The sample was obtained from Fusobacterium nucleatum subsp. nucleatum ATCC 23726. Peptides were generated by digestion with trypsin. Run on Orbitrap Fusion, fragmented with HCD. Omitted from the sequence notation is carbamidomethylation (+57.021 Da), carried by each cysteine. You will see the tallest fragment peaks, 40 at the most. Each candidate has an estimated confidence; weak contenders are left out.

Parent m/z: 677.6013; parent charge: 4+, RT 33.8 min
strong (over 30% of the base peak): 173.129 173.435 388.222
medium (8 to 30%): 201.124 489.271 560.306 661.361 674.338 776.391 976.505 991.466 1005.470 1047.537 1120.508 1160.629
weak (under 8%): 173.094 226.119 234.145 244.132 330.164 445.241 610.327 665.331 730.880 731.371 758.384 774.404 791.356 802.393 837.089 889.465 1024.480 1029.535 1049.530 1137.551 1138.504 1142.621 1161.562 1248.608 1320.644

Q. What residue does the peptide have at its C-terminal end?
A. Lysine, K.

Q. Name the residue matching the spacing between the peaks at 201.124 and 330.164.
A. The gap is 129.040, which matches glutamate (E), residue mass 129.043.

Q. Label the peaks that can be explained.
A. 234.145 [y2], 388.222 [y4], 489.271 [y5], 560.306 [y6], 661.361 [y7], 776.391 [y8], 889.465 [y9], 445.241 [y9 2+], 976.505 [y10], 1047.537 [y11], 1160.629 [y12], 201.124 [b2], 330.164 [b3], 991.466 [b9], 1320.644 [b12], 774.404 [b14 2+], 758.384 [y8-H2O], 1029.535 [y11-H2O], 1142.621 [y12-H2O], 173.129 [a2], 173.094 [internal TA], 244.132 [internal DK]

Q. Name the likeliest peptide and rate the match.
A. SIEAGDRDFTLDKVLASLDTATPGSK
Estimated probability: 99%

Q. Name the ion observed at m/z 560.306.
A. m/z 560.306 is assigned as y6, that is, the last 6 residues (ATPGSK), charge 1+.

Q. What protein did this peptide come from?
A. Uncharacterized protein (HMPREF0397_1289, D5RDK4), residues 90 to 115.

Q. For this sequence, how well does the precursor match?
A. The m/z should be 677.6001 in theory, so the error is +1.8 ppm.